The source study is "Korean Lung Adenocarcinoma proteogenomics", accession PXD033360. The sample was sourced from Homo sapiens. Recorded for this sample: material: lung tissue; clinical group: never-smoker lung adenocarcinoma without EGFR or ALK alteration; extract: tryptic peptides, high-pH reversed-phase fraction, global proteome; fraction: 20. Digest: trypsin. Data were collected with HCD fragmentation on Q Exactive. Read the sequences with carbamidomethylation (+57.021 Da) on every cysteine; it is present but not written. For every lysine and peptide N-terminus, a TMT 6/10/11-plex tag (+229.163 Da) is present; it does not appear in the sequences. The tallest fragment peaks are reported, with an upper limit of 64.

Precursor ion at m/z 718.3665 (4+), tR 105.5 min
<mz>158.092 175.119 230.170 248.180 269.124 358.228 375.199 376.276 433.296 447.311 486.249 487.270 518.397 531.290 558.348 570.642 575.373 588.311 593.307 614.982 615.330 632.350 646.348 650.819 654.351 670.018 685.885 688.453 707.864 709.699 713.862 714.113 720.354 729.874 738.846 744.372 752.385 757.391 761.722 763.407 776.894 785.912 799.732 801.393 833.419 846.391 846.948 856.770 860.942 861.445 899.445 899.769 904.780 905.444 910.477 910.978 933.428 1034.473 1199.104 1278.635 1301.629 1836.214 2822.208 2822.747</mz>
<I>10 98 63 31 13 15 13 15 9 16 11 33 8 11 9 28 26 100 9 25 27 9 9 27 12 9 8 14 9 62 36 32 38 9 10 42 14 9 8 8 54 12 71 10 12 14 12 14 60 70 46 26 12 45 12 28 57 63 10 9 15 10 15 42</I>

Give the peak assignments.
y1-NH3 (158.092); y1 (175.119); intact tag (230.170); b1 (358.228); y3 (375.199); b10^3 (486.249); b2 (487.270); y5 (531.290); y6 (588.311); b8^2 (593.307); b3 (615.330); b9^2 (650.819); y14^2 (707.864); y20^3 (709.699); prec-H2O^4 (713.862); prec-NH3^4 (714.113); b10-NH3^2 (720.354); b4 (744.372); b18^3 (761.722); b11-NH3^2 (776.894); y15^2 (785.912); b20^3 (799.732); b5 (801.393); y8 (846.391); b13-NH3^2 (860.942); b13-NH3^2+i (861.445); b23^3 (899.445); b14-NH3^2 (910.477); y9 (933.428); y10 (1034.473); b20^2 (1199.104); y13 (1301.629)

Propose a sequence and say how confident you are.
QEQEGVERDRLPAVTSEEGGVAER
ID confidence: firm